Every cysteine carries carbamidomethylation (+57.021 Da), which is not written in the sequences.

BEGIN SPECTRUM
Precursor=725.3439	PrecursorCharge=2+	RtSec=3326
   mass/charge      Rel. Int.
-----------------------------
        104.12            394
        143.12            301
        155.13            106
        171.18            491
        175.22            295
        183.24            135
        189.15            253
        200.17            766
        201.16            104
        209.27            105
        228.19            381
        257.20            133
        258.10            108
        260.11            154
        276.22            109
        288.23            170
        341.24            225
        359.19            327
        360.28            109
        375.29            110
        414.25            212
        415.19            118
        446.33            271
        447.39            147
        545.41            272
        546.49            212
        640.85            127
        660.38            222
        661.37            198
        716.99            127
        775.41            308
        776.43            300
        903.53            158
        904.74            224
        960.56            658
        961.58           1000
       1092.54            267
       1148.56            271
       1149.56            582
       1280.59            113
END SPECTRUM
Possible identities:
#1 VAMGMGQDDVSALR [99%]
Modifications: none; Monoisotopic mass: 1448.6752 Da; Share of listed intensity explained: 41%; Cleavages seen: 10 of 13; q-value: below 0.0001; Measured neutral mass: 1448.673 Da; Order taken from the database: V1-A2, G4-M5, S11-A12
Peak labels:
| m/z | ion |
|---|---|
| 175.22 | y1 |
| 288.23 | y2 |
| 446.33 | y4 |
| 545.41 | y5 |
| 660.38 | y6 |
| 775.41 | y7 |
| 903.53 | y8 |
| 960.56 | y9 |
| 1148.56 | y11 |
| 171.18 | b2 |
| 143.12 | a2 |
| 341.24 | b4-H2O or y3-H2O |
| 359.19 | b4 or y3 |
| 104.12 | imm(M) |

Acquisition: Conditions of this sample: organism: Salmonella enterica serovar Typhimurium; material: cells; medium: M9CA medium with glucose. Digestion protease: trypsin. Which instrument? Orbitrap Fusion Lumos. Fragment m/z values are accurate only to about 0.5.